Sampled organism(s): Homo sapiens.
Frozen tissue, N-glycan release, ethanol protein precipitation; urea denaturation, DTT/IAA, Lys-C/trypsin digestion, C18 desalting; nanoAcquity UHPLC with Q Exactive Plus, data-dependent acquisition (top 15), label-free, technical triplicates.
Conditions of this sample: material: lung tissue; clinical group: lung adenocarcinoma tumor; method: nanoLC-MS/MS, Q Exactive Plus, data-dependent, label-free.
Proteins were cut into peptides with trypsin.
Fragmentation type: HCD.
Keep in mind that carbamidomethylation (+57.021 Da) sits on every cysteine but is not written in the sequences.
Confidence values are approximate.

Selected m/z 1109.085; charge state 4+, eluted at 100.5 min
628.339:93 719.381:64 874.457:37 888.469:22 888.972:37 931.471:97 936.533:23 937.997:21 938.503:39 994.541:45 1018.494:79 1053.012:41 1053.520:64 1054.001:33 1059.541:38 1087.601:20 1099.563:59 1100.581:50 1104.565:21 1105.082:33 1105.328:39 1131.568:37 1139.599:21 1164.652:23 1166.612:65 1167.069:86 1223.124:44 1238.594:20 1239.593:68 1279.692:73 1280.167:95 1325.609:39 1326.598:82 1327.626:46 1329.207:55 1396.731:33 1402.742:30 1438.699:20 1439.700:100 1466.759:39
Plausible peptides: {"VFAENKEIQKLAEQFVLLNLVYETTDKHLSPDGQYVPR as its M+1 isotope": "fairly confident, 90%"}
Modifications: none; Formula: C202H315N51O61; Calculated mass: 4431.3115 Da; Matched intensity: 43%; Taxon: Homo sapiens; Order taken from the database: V1-I8, K10-E13, L18-L20, V21-D26, K27-H28, S30-D32, G33-R38
Identified fragments:
931.471 → b8
1018.494 → y9
1053.520 → y18++ isotope
719.381 → y6
1329.207 → y23++
994.541 → b17++
1223.124 → y21++
1053.012 → y18++
1466.759 → y25++
938.503 → b16++ isotope
1059.541 → b9
888.972 → b15++ isotope
1131.568 → y10
1396.731 → y12
1402.742 → y24++
1164.652 → b20++
888.469 → b15++
937.997 → b16++
1104.565 → precursor-NH3++++